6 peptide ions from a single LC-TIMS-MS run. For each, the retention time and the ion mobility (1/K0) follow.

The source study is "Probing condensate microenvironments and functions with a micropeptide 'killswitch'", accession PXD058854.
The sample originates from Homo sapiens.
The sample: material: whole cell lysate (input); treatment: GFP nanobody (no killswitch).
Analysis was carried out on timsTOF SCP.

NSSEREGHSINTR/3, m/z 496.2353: 10.6 min, 1/K0 0.811
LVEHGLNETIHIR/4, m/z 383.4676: 26.2 min, 1/K0 0.735
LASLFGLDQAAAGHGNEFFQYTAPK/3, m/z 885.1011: 50.8 min, 1/K0 1.065
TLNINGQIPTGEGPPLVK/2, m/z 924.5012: 41.4 min, 1/K0 1.134
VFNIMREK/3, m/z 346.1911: 24.9 min, 1/K0 0.673
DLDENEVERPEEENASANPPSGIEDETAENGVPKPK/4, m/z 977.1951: 29.5 min, 1/K0 1.114